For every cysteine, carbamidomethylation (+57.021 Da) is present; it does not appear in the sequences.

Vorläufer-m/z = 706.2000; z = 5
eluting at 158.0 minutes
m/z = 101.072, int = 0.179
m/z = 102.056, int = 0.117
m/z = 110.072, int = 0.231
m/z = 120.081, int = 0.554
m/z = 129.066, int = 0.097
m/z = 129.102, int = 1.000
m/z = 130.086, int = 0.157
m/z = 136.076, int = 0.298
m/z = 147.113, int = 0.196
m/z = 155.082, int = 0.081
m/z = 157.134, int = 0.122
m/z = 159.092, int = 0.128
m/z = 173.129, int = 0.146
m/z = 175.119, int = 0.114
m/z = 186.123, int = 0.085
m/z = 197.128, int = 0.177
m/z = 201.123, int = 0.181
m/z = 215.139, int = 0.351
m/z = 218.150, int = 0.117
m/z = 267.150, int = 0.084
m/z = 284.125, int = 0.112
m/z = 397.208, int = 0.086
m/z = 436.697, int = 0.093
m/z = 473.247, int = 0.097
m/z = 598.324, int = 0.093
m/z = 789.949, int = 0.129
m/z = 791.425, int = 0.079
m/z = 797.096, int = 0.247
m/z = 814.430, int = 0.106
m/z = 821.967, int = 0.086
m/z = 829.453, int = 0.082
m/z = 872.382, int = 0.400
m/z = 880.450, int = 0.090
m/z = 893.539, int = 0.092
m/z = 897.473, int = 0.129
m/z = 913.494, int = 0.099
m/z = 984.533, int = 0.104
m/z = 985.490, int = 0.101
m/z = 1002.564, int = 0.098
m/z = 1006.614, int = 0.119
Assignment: EIQTAVRLLLPGELAKHAVSEGTKAVTKYTSSK as its M+1 isotope (prob. 0.60); or none of these (prob. 0.40)
Peak annotations:
147.113 → y1
814.430 → y7
913.494 → y8
984.533 → y9
897.473 → y17++
797.096 → y23+++
129.102 → y1-H2O
130.086 → y1-NH3
102.056 → a1
215.139 → a2
284.125 → PGE internal
397.208 → LPGE internal
101.072 → imm. Q
110.072 → imm. H
136.076 → imm. Y

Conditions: The sample analysed here came from Homo sapiens. Experimental condition: material: peripheral blood mononuclear cells; treatment: inflammatory stimulation; extract: cytoplasmic protein fraction; method: Q Exactive, shotgun LC-MS/MS. Protein digestion was performed with trypsin. Method used for fragmentation: HCD.